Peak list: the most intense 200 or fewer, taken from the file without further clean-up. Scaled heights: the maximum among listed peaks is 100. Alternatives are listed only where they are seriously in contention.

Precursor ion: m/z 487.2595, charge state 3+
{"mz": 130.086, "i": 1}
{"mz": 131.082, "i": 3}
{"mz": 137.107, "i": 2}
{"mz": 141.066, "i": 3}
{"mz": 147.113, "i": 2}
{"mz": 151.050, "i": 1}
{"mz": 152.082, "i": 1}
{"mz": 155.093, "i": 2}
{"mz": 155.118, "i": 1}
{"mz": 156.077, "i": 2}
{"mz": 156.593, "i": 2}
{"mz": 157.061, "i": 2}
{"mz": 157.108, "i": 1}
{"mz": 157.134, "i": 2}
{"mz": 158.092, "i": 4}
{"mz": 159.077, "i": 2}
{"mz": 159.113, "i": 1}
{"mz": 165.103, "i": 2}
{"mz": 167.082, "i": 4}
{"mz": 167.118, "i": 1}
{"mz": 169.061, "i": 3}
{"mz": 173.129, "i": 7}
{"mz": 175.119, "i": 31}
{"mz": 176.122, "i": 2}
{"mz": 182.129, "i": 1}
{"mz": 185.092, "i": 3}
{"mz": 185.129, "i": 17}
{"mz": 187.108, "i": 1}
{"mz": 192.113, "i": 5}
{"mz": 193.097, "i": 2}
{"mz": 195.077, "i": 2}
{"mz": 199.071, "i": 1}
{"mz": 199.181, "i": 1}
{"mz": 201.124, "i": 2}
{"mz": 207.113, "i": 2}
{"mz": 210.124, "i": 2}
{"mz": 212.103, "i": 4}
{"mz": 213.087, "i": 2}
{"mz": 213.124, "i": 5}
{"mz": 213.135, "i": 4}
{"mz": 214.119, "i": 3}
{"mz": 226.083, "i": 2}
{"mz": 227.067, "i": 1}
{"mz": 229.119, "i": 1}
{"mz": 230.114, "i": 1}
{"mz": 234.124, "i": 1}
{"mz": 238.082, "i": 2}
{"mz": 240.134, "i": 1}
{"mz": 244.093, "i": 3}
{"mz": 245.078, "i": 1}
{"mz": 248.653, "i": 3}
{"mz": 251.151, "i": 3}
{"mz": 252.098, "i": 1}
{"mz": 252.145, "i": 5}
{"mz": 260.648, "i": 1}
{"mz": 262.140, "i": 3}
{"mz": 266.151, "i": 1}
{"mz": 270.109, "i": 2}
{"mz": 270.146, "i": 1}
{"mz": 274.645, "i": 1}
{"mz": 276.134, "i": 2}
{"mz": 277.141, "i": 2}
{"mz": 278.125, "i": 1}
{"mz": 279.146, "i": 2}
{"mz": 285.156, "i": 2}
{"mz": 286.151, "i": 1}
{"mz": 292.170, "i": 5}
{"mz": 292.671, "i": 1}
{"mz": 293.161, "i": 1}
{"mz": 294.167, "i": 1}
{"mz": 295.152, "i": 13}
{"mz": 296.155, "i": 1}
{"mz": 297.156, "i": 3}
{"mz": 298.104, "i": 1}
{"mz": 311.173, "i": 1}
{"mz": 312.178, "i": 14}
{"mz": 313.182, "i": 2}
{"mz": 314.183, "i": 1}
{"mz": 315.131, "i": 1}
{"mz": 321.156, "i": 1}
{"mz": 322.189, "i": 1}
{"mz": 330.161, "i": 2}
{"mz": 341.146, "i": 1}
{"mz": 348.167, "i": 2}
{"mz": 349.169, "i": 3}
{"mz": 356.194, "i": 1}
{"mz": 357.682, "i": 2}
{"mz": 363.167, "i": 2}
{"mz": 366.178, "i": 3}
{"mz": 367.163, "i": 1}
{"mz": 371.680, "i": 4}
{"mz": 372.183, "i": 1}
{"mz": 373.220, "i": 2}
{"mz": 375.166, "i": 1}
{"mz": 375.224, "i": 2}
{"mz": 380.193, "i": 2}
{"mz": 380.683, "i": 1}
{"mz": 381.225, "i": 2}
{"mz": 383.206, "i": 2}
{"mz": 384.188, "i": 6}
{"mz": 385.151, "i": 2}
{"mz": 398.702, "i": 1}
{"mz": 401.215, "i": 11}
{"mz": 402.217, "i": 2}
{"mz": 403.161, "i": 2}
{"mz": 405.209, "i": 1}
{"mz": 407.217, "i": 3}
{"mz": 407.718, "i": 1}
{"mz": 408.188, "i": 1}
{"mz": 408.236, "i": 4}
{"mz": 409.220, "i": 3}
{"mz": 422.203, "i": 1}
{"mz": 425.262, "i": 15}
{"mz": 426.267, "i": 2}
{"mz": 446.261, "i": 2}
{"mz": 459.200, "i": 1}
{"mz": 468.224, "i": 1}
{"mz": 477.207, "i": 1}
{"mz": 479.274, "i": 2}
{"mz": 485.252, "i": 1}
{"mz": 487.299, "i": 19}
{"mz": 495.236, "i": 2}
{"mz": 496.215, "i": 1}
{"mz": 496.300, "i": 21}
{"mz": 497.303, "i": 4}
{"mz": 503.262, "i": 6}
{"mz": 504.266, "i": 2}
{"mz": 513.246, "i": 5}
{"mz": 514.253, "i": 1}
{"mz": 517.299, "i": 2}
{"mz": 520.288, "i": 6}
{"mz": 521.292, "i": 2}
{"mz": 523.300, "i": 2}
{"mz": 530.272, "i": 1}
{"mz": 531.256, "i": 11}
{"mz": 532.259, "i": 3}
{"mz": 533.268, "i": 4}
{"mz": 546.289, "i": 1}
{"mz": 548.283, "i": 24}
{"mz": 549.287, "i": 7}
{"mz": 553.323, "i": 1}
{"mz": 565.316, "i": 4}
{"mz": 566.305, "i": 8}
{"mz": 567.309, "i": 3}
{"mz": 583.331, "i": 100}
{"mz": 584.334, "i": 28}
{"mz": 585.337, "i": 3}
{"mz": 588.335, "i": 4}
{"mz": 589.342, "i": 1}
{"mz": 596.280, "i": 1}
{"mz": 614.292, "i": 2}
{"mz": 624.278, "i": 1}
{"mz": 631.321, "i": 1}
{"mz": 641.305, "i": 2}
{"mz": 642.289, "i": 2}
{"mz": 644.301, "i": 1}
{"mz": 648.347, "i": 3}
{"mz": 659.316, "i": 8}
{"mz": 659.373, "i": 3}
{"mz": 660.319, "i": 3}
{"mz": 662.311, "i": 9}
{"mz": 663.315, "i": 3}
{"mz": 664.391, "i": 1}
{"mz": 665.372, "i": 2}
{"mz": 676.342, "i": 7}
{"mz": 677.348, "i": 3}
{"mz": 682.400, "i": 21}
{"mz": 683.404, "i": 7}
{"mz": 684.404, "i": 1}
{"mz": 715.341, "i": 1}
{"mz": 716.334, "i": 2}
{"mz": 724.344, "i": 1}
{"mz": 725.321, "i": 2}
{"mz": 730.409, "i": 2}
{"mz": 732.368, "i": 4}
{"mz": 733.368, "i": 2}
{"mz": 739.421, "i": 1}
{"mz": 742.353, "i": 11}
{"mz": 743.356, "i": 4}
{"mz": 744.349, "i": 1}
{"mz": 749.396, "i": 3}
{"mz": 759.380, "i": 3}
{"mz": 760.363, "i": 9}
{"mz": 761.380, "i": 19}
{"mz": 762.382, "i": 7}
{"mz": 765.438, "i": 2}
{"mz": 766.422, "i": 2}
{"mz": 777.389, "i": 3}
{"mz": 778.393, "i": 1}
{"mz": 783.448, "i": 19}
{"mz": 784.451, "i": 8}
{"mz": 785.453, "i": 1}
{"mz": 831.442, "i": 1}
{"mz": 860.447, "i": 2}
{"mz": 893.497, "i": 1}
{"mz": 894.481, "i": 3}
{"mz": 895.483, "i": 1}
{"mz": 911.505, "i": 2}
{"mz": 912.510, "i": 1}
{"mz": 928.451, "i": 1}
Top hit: (ac)-KGSSFQTVSALHR
Assignment confidence: secure, 99%
Not ruled out: none found
PTMs: acetylation on the N-terminus | Molecular formula: C63H102N20O20 | Bonds covered: 8 of 12
Annotation:
175.119,y1
312.178,y2
156.593,y2²⁺
425.262,y3
213.135,y3²⁺
496.300,y4
248.653,y4²⁺
583.331,y5
292.170,y5²⁺
682.400,y6
783.448,y7
911.505,y8
157.108,y1-H2O
158.092,y1-NH3
294.167,y2-H2O
295.152,y2-NH3
408.236,y3-NH3
479.274,y4-NH3
565.316,y5-H2O
566.305,y5-NH3
664.391,y6-H2O
665.372,y6-NH3
765.438,y7-H2O
766.422,y7-NH3
893.497,y8-H2O
894.481,y8-NH3
210.124,b2-H2O
297.156,b3-H2O
384.188,b4-H2O
531.256,b5-H2O
659.316,b6-H2O
330.161,b6-H2O²⁺
760.363,b7-H2O
380.683,b7-H2O²⁺
131.082,SA-CO internal
141.066,SA-H2O internal
157.134,AL-CO internal
159.077,SA internal
159.113,VS-CO internal
173.129,TV-CO internal
185.129,AL internal
187.108,VS internal
201.124,TV internal
212.103,QT-H2O internal
230.114,QT internal
251.151,LH internal
276.134,FQ internal
322.189,ALH internal
363.167,SFQ internal
409.220,SALH internal
176.122,y1 M+1
292.671,y5²⁺ M+1
296.155,y2-NH3 M+1
313.182,y2 M+1
426.267,y3 M+1
497.303,y4 M+1
532.259,b5-H2O M+1
567.309,y5-NH3 M+1
584.334,y5 M+1
585.337,y5 M+2
660.319,b6-H2O M+1
683.404,y6 M+1
684.404,y6 M+2
784.451,y7 M+1
785.453,y7 M+2
895.483,y8-NH3 M+1
912.510,y8 M+1

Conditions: Origin (species): Homo sapiens. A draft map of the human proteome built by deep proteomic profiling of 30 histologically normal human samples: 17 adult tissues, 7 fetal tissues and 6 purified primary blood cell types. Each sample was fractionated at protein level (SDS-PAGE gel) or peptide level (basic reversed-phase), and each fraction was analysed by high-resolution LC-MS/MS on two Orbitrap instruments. Recorded for this sample: clinical group: histologically normal; time: fetal; material: heart; extract: SDS-PAGE gel protein fractionation; method: gel fractionation, LTQ Orbitrap Velos; fraction: 06. Cleaved with trypsin. Frag. method: HCD.